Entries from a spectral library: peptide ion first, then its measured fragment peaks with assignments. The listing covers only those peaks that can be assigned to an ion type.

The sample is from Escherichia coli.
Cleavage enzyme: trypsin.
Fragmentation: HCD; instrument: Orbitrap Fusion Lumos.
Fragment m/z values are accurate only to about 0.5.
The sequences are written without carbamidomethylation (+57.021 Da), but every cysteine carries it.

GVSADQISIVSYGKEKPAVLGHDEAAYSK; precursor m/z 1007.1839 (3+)
129.1,"100" = a2+ or y1-H2O+
136.1,"45" = imm Y
147.1,"26" = y1+
157.1,"34" = b2+
226.2,"37" = b3-H2O+
234.2,"24" = y2+
244.1,"64" = b3+
297.2,"19" = b4-H2O+
315.2,"24" = b4+
397.2,"28" = y3+
412.3,"18" = b5-H2O+
430.3,"26" = b5+
539.4,"21" = y5+
540.3,"35" = b6-H2O+
558.3,"29" = b6+
668.3,"19" = y6+
671.3,"15" = b7+
783.5,"26" = y7+
920.5,"17" = y8+
977.5,"49" = y9+
978.4,"16" = y9+ iso1
1025.9,"38" = y19++
1075.4,"34" = y20++
1090.7,"31" = y10+
1175.1,"17" = y22++
1357.8,"52" = y13+
1358.7,"35" = y13+ iso1
Confidence: confident, 99%